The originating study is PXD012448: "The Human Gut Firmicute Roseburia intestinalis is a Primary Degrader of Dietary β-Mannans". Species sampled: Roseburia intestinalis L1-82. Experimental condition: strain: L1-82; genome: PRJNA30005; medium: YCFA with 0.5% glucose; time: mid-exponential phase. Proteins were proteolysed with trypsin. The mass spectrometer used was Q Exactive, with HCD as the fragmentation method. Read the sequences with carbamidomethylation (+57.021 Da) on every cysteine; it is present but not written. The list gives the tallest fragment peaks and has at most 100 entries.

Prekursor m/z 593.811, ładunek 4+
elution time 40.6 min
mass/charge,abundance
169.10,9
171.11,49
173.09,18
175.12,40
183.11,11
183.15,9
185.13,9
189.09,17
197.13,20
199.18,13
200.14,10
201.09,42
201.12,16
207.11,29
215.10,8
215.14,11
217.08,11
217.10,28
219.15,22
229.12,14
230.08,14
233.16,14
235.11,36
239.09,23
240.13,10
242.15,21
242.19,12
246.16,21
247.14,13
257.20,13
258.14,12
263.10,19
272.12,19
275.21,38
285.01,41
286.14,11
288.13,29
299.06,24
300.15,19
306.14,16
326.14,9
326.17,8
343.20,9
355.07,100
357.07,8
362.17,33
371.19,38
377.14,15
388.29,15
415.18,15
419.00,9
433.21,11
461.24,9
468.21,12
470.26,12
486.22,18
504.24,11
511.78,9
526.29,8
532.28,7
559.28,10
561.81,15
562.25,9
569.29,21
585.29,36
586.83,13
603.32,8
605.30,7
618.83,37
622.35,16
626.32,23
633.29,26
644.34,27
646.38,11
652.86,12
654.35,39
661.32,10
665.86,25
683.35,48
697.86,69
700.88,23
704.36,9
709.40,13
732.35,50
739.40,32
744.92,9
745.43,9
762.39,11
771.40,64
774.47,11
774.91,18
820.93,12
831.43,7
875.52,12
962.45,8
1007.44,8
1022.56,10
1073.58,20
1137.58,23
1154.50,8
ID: VAAEVDFVFSAVDM(ox)TKEEIKK - 0.99
Modified residues: oxidation on M14
Chemical formula: C106H170N24O35S
Bonds covered: 17 of 20
Observed mass: 2371.215 Da
Order not shown by the fragments: V1-A2
Assignments: 171.11 b_2 | 240.13 int. SAV-H2O | 242.15 b_3 | 257.20 y_2-H2O | 258.14 int. SAV | 272.12 int. AAE | 275.21 y_2 | 286.14 int. AVD | 288.13 int. FSA-H2O | 300.15 int. AEV | 306.14 int. FSA | 343.20 a_4 | 362.17 int. VDF | 371.19 b_4 | 388.29 y_3 | 415.18 int. AEVD | 461.24 int. VDFV | 470.26 b_5 | 511.78 y_8++ | 569.29 y_9++ | 585.29 b_6 | 586.83 y_10-CH4SO++ | 618.83 y_10++ | 622.35 y_11-CH4SO++ | 646.38 y_5 | 654.35 y_11++ | 665.86 y_12-CH4SO++ | 697.86 y_12++ | 704.36 a_7 | 732.35 b_7 | 739.40 y_13-CH4SO++ | 762.39 y_13-H2O++ | 771.40 y_13++ | 774.47 y_6 | 820.93 y_14++ | 831.43 b_8 | 875.52 y_7 | 1022.56 y_8 | 1073.58 y_9-CH4SO | 1137.58 y_9